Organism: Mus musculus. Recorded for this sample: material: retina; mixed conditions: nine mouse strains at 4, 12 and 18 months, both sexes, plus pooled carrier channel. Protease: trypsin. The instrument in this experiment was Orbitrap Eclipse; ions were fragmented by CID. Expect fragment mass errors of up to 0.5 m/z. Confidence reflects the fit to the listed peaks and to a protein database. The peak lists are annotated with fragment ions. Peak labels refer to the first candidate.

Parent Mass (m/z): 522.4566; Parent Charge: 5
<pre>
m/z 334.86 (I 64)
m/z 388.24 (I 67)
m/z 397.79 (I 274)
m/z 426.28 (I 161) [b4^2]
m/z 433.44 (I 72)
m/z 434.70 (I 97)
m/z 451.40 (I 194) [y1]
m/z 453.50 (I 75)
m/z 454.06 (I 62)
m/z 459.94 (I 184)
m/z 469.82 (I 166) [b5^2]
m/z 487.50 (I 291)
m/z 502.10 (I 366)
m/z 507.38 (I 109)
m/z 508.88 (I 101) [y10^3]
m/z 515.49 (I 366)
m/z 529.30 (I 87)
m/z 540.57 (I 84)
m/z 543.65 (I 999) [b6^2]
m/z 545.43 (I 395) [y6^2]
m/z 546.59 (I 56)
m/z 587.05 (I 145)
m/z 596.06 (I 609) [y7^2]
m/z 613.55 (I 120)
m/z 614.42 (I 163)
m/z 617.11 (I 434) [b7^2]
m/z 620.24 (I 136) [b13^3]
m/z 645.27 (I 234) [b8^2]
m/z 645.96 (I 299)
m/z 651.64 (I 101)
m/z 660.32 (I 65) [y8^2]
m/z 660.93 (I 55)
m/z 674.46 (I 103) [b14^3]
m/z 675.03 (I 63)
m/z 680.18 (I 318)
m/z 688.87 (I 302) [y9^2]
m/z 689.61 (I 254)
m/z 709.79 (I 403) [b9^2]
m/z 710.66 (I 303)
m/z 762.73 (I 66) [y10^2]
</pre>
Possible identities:
1. (tmtpro)-C(cam)RDDSFFGETSHNYHK(tmtpro) | secure, 99%
PTMs: a TMTpro tag on the N-terminus, carbamidomethylation on C1 and a TMTpro tag on K16
Chemical formula: C101[13C]14H168N28[15N]4O35S
Monoisotopic mass: 2607.2422 Da
Precursor mass error: +1.7 ppm
Matched intensity: 52%
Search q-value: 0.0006
Measured neutral mass: 2607.247 Da
Order not shown by the fragments: C1-D4, S11-N13